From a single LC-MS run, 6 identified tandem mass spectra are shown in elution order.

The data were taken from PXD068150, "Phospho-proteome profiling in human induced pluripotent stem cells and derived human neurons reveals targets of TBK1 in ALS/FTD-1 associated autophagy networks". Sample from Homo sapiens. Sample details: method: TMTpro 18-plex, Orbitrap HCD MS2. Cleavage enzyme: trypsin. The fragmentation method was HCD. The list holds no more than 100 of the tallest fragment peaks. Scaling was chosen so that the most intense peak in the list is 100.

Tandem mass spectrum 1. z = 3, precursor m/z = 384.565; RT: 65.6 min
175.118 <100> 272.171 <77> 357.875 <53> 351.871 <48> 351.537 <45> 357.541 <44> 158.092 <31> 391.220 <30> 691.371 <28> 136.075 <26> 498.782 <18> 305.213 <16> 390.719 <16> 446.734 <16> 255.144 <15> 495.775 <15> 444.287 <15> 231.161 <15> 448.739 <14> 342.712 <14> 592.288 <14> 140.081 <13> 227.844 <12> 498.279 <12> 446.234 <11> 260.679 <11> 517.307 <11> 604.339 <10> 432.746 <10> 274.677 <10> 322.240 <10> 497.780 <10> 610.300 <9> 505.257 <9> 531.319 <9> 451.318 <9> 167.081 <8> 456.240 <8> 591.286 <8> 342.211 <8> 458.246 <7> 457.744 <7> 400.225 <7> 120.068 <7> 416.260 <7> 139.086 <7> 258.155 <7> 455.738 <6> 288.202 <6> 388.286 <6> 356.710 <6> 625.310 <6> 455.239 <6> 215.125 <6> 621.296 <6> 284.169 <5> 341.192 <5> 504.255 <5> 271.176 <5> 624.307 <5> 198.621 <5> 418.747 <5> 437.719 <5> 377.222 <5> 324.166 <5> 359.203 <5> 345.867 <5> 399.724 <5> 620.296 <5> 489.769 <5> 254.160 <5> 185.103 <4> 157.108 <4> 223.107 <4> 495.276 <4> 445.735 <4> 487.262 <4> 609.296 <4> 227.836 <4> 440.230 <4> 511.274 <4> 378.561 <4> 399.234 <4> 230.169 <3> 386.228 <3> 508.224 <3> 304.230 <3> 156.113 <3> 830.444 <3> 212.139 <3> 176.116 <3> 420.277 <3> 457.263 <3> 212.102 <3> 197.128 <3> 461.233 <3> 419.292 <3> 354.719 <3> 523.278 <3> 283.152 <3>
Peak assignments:
y1 175.12
y2 288.20
y3 416.26
y4 517.31
y5 604.34
y6 691.37
b1 2+ 231.16
b2 2+ 274.68
b5 2+ 432.75
y1-H2O 157.11
y1-NH3 158.09
y2-NH3 271.18
y3-NH3 399.23
b2-NH3 531.32
precursor-H2O 3+ 378.56
whole tag 305.21
Peptide call: [TMTpro]-RSSTQLR [0.99]
PTMs: a TMTpro tag on the N-terminus
Formula: C41[13C]7H87N15[15N]2O15
Intensity explained: 24%
Species: Homo sapiens
Order not shown by the fragments: none

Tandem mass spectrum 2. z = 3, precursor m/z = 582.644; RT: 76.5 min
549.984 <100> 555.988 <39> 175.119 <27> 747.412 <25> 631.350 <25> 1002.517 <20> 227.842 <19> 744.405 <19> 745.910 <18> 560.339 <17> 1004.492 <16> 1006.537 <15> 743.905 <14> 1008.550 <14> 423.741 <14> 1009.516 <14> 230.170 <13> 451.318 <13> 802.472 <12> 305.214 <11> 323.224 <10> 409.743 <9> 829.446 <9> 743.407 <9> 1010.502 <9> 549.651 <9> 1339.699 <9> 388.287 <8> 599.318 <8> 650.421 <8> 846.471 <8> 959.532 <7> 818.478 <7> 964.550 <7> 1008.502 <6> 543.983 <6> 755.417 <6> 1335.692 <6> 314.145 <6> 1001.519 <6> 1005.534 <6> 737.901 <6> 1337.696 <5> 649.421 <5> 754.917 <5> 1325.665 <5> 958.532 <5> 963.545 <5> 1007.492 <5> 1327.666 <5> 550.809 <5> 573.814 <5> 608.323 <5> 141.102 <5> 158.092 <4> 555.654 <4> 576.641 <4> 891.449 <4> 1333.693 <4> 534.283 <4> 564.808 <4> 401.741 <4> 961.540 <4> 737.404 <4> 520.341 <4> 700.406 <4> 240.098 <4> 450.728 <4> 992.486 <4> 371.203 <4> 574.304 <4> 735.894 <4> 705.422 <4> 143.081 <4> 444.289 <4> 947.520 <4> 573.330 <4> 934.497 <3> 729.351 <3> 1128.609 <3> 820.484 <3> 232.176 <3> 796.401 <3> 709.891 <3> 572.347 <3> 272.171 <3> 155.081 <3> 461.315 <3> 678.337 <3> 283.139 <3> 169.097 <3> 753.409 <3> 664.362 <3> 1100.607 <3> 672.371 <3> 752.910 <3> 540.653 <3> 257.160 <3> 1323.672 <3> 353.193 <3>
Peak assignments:
y1 451.32
y5 2+ 450.73
b1 461.32
b4 846.47
b4 2+ 423.74
b7 1128.61
b7 2+ 564.81
y2-H3PO4 520.34
y3-NH3 729.35
y4-H3PO4 705.42
y5-H3PO4 802.47
y5-H3PO4 2+ 401.74
b2-NH3 572.35
b3-NH3 700.41
b4-NH3 829.45
b8-H3PO4 2+ 599.32
a4 818.48
a7 1100.61
precursor-H3PO4 3+ 549.98
precursor-H2O 3+ 576.64
internal PGQ 283.14
whole tag 305.21
Peptide call: [TMTpro]-RQQEPGQS[Phospho]K[TMTpro] [0.99]
PTMs: a TMTpro tag on the N-terminus, phosphorylation on S8 and a TMTpro tag on K9
Formula: C58[13C]14H123N18[15N]4O25P
Intensity explained: 28%
Species: Homo sapiens
Order not shown by the fragments: Q2-E4, P5-Q7

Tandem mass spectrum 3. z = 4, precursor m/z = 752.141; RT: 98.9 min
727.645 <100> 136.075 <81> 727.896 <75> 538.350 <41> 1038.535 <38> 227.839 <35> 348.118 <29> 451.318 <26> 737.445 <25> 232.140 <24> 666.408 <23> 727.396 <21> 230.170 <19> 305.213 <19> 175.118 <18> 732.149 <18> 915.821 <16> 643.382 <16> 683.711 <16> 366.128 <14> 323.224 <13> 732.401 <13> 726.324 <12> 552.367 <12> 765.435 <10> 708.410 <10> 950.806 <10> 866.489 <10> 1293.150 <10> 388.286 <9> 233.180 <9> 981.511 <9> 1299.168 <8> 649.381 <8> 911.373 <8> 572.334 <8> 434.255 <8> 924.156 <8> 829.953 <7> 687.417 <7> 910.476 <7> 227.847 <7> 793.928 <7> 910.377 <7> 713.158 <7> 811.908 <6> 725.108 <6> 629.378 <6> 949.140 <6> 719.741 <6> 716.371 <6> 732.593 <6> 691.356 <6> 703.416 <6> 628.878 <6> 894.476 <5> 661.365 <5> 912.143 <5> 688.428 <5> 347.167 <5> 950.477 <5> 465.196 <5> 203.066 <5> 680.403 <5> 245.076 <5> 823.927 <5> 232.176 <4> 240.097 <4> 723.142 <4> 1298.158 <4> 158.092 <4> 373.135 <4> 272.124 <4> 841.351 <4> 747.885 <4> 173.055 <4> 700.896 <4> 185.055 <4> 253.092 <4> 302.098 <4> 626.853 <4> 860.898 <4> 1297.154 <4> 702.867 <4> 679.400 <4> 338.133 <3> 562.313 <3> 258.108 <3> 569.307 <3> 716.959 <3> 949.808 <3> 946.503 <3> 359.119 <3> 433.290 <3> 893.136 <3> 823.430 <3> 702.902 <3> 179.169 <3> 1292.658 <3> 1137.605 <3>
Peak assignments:
y1 451.32
y2 552.37
y6 2+ 643.38
y7 2+ 700.90
y9 2+ 793.93
b1 434.26
b2 562.31
b3 691.36
b5 2+ 626.85
b9 2+ 860.90
y3-H2O 649.38
b6-H3PO4 2+ 661.37
b9-H3PO4 2+ 811.91
precursor-H3PO4 4+ 727.65
precursor-NH3 4+ 747.89
whole tag 305.21
precursor-H3PO4 4+ M+1 727.90
Peptide call: [TMTpro]-EQEEK[TMTpro]S[Phospho]GEDGEK[TMTpro]DTK[TMTpro] [0.99]
PTMs: a TMTpro tag on the N-terminus, a TMTpro tag on K5, phosphorylation on S6, a TMTpro tag on K12 and a TMTpro tag on K15
Formula: C99[13C]28H210N23[15N]8O48P
Intensity explained: 28%
Species: Homo sapiens
Order not shown by the fragments: E4-K5, G7-E8, G10-D13

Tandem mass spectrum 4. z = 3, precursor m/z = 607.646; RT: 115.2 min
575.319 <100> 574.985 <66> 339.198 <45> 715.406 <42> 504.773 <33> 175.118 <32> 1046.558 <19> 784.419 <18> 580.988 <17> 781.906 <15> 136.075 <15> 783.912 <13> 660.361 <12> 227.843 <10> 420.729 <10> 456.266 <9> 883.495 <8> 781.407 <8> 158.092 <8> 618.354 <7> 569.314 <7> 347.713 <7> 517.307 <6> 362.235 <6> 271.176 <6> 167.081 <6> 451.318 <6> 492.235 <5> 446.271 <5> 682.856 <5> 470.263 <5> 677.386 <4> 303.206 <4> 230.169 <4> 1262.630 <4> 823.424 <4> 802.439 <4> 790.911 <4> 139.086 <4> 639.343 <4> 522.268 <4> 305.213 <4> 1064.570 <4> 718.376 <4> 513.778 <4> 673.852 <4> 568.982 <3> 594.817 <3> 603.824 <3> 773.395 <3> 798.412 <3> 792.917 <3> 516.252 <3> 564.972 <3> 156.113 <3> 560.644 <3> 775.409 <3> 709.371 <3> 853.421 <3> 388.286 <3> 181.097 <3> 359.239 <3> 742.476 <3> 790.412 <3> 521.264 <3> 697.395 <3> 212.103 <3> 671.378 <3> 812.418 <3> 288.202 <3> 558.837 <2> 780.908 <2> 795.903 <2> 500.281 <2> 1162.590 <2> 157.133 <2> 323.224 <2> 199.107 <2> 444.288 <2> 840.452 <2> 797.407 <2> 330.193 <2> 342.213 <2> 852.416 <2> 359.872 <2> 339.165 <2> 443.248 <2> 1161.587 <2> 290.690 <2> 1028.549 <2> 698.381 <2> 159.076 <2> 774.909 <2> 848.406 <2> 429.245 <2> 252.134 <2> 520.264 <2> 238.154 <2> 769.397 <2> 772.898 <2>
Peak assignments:
y1 175.12
y2 288.20
y3 359.24
y4 446.27
y5 517.31
y6 618.35
y7 715.41
b3 677.39
b3 2+ 339.20
b4 840.45
b4 2+ 420.73
b5 2+ 470.26
y1-NH3 158.09
y2-NH3 271.18
y3-NH3 342.21
y4-NH3 429.25
y5-NH3 500.28
y7-H2O 697.40
y7-NH3 698.38
y9-H3PO4 883.50
y10-H3PO4 1046.56
y11-H3PO4 1161.59
y12-H3PO4 1262.63
b3-NH3 660.36
b3-H2O 2+ 330.19
b4-NH3 823.42
b6-H3PO4 2+ 504.77
b8-H3PO4 2+ 603.82
b9-H3PO4 2+ 639.34
b10-H3PO4 2+ 682.86
b11-H3PO4 2+ 718.38
precursor-H3PO4 3+ 574.99
internal AS 159.08
internal PT-H2O 181.10
internal PT 199.11
imm Y 136.08
whole tag 305.21
precursor-H3PO4 3+ M+1 575.32
y11-H3PO4 M+1 1162.59
Peptide call: [TMTpro]-RTDYVS[Phospho]PTASALR [0.99]
PTMs: a TMTpro tag on the N-terminus and phosphorylation on S6
Formula: C69[13C]7H127N20[15N]2O27P
Intensity explained: 65%
Species: Homo sapiens
Order not shown by the fragments: R1-D3

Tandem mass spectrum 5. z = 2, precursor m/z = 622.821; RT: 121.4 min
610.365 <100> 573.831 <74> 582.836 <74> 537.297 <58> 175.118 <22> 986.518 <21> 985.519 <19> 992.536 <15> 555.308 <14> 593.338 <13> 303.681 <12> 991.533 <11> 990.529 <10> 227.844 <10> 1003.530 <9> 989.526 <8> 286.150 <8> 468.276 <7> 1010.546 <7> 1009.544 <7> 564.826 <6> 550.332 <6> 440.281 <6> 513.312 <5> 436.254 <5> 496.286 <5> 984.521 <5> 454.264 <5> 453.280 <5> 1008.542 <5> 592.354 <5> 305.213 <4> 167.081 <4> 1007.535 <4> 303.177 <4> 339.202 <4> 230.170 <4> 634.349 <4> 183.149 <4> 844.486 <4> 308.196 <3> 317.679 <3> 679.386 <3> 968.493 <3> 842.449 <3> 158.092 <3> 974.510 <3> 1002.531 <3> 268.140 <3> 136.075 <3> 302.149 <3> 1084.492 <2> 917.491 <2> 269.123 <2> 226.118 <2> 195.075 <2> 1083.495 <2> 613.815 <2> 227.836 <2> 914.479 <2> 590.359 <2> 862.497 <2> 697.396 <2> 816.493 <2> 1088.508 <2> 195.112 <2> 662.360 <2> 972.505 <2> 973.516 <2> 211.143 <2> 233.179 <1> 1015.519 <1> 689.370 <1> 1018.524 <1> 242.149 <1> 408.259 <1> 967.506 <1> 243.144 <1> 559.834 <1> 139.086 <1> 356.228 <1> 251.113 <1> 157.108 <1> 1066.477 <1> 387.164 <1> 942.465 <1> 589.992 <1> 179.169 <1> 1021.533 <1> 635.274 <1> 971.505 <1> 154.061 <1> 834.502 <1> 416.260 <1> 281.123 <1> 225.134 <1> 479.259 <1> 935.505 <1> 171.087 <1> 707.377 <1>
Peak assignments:
y1 175.12
y2 303.18
y3 416.26
y4 513.31
y5 610.37
b1 468.28
b2 635.27
b5 942.47
y1-H2O 157.11
y1-NH3 158.09
y2-NH3 286.15
y4-NH3 496.29
y5-NH3 593.34
y6-H3PO4 679.39
b2-H3PO4 537.30
b3-H3PO4 634.35
b5-H3PO4 844.49
a1 440.28
precursor-H3PO4 2+ 573.83
precursor-H2O 2+ 613.82
internal PI-CO 183.15
internal PP 195.11
internal PI 211.14
internal IQ 242.15
internal PPI 308.20
internal PIQ 339.20
internal PPIQ 436.25
imm Y 136.08
whole tag 305.21
Peptide call: [TMTpro]-YS[Phospho]PPIQR [0.99]
PTMs: a TMTpro tag on the N-terminus and phosphorylation on S2
Formula: C47[13C]7H87N12[15N]2O17P
Intensity explained: 50%
Species: Homo sapiens
Order not shown by the fragments: none

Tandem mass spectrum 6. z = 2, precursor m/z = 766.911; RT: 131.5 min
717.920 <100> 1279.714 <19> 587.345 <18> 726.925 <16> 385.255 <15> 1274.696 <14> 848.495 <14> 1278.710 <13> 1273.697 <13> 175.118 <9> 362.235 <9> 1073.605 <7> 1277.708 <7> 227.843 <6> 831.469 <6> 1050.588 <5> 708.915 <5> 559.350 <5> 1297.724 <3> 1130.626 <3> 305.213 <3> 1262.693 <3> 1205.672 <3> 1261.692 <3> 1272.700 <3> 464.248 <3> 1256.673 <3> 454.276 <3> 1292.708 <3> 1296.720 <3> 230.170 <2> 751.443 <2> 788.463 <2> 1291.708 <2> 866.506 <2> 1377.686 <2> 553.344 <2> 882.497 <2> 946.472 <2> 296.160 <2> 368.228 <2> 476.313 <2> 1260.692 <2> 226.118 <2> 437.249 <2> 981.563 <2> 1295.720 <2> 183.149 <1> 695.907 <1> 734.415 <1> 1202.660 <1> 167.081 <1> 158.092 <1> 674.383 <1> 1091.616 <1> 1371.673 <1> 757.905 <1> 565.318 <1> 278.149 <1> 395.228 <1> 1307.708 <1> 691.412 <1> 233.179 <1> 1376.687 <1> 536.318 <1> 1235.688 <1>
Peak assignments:
y1 175.12
y3 385.26
y8 946.47
b1 362.24
b3 587.35
b6 882.50
b7 981.56
y1-NH3 158.09
y3-NH3 368.23
y4-H3PO4 454.28
y5-H3PO4 553.34
y7-H3PO4 751.44
y8-H3PO4 848.50
y10-H3PO4 1073.61
b8-H3PO4 1050.59
a3 559.35
precursor-H3PO4 2+ 717.92
precursor-H2O 2+ 757.91
internal PQ 226.12
internal PPT-H2O 278.15
internal PPT 296.16
internal PPTV 395.23
whole tag 305.21
Peptide call: [TMTpro]-GPQPPTVS[Phospho]PIR [0.99]
PTMs: a TMTpro tag on the N-terminus and phosphorylation on S8
Formula: C59[13C]7H111N16[15N]2O21P
Intensity explained: 56%
Species: Homo sapiens
Order not shown by the fragments: P2-Q3, P4-T6, P9-I10